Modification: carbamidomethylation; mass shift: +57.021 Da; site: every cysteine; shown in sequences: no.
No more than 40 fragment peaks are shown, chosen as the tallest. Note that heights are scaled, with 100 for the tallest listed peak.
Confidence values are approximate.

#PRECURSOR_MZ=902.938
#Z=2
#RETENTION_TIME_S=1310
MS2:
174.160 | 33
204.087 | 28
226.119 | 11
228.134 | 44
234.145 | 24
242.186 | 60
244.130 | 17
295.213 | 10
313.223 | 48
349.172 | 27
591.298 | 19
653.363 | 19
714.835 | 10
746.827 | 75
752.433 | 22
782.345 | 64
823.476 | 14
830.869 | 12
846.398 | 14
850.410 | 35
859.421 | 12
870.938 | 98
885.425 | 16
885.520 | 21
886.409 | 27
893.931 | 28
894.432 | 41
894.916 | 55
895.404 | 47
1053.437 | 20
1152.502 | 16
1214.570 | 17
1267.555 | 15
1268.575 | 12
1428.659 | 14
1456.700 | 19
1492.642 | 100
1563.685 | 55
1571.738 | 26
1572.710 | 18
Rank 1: IKAPQDVAM[Oxidation]EDLEDKS
Estimated confidence: 0.99
Alternatives: none in contention
Molecular formula: C75H125N19O30S
Theoretical neutral mass: 1803.8560 Da
Bonds covered: 10 of 15
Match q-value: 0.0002
Neutral mass: 1803.861 Da
Interpreted peaks:
y13: 1492.642
parent-CH4SO²⁺: 870.938
y13²⁺: 746.827
y14²⁺: 782.345
b2: 242.186
y14: 1563.685
b3: 313.223
parent-NH3²⁺: 894.432
b15²⁺: 850.410
parent-H2O²⁺: 893.931
y3: 349.172
b14: 1571.738
y2: 234.145
b7: 752.433
y9: 1053.437
b13: 1456.700
b6: 653.363
y5: 591.298
DK internal: 244.130
b11: 1214.570
y10: 1152.502
y15²⁺: 846.398
b8: 823.476
PQ internal: 226.119
b3-H2O: 295.213

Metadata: The sample was taken from Mus musculus. Conditions of this sample: strain: C57BL/6N; extract: nuclear lysate immunoprecipitation. The digesting enzyme was trypsin. Data were collected with HCD fragmentation on Orbitrap Exploris 480.